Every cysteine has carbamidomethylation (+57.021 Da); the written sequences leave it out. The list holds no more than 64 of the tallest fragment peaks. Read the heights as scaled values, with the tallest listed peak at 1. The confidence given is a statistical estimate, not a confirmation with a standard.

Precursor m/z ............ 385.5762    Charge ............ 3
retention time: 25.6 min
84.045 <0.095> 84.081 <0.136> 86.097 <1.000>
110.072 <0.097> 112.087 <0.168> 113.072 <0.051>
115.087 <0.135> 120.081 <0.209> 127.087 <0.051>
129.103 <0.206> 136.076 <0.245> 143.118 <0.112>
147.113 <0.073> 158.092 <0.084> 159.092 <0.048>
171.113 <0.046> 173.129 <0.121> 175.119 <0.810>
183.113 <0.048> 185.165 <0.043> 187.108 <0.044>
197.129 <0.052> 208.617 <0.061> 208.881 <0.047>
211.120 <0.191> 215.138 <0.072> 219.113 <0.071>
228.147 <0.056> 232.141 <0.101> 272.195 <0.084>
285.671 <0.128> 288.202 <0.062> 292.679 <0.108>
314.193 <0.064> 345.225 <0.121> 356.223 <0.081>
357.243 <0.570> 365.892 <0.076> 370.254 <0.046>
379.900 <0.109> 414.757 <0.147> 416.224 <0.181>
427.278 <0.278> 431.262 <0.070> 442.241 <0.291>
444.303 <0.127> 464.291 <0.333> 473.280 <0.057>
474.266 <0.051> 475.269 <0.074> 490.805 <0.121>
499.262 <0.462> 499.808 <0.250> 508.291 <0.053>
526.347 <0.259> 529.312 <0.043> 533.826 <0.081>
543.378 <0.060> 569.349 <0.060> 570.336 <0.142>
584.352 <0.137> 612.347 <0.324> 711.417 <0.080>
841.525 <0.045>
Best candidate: ARVDGIVLRR
Probability: 99%
PTMs: none; Elemental formula: C49H91N19O13; Theoretical neutral mass: 1153.7044 Da; Mass error: +2.1 ppm; Explained intensity: 61%; Cleavages seen: 7 of 9; Neutral mass: 1153.707 Da
Fragment annotation: 86.097 = imm. L/I, 112.087 = imm. R-NH3, 143.118 = int. GI-CO, 158.092 = y1-NH3, 171.113 = int. GI, 175.119 = y1, 211.120 = b2-NH3, 228.147 = b2, 314.193 = y2-NH3, 357.243 = y6^2, 379.900 = precursor-NH3^3, 414.757 = y7^2, 427.278 = y3-NH3, 442.241 = b4, 444.303 = y3, 464.291 = y8^2, 490.805 = b9^2, 499.262 = b5, 526.347 = y4-NH3, 533.826 = y9-NH3^2, 543.378 = y4, 584.352 = a6, 612.347 = b6, 711.417 = b7

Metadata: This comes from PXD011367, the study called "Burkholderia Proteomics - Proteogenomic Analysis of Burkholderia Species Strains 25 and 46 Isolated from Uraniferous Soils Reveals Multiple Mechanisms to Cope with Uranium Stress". The sample was taken from Burkholderia sp. H5.7(2011). Two Burkholderia strains isolated from uranium-contaminated soil were grown in microcosms with or without uranyl nitrate to study how they cope with uranium stress. Cell proteomes from treated and untreated cultures at day 1, the time of maximum uranium depletion, were compared by label-free shotgun proteomics alongside genome sequencing. Cell pellets lysed in SDS buffer with freeze-thaw and bead beating; SDS-PAGE lanes cut into four sections, in-gel trypsin digestion; nanoLC C18 60 min gradient, Q Exactive HF data-dependent MS/MS; three technical replicates. Sample details: strain: SRS-46; genome: SAMN08567954; material: cells; treatment: untreated (no uranium); dose: 0 µM uranium; time: 1 day; medium: 4 M medium with 0.04% yeast extract. Protease: trypsin.